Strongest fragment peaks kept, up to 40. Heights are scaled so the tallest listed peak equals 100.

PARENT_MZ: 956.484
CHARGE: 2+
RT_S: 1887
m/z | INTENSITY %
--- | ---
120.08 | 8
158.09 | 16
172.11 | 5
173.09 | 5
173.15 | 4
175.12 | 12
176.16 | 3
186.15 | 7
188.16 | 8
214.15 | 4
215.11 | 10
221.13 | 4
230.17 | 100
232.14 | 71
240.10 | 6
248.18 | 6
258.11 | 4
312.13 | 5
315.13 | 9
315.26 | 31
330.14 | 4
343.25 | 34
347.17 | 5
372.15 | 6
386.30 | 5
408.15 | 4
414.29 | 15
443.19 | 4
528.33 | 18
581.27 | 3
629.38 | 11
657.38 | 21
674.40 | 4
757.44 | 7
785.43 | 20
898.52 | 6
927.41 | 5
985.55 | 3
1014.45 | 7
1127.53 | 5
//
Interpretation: (+229.16)-IANEQISASSTFSDGR (almost certain)
Mods: a TMT 6/10/11-plex tag on the N-terminus
Calculated mass: 1910.9537 Da
Intensity explained: 88%
Bonds covered: 11 of 15
Source protein: Neuropilin-2 (Nrp2, O35276)
Protein's organism: Rattus norvegicus
Measured neutral mass: 1910.953 Da
Peak annotations:
* 120.08 = F immonium
* 158.09 = y1-17
* 175.12 = y1
* 215.11 = y2-17
* 230.17 = cleaved tag
* 232.14 = y2
* 240.10 = EQ-18 internal
* 258.11 = EQ internal
* 315.13 = ANE internal
* 315.26 = a1
* 330.14 = y3-17
* 343.25 = b1
* 347.17 = y3
* 372.15 = NEQ internal
* 386.30 = a2
* 414.29 = b2
* 443.19 = ANEQ internal
* 528.33 = b3
* 581.27 = y5
* 629.38 = a4
* 657.38 = b4
* 757.44 = a5
* 785.43 = b5
* 898.52 = b6
* 927.41 = y9
* 985.55 = b7
* 1014.45 = y10
* 1127.53 = y11

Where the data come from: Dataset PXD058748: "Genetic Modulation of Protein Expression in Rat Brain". Species of origin: Rattus norvegicus. Sample conditions: material: whole brain. Proteins were digested with trypsin. The fragmentation method was HCD, and the measurements were made on Orbitrap Fusion.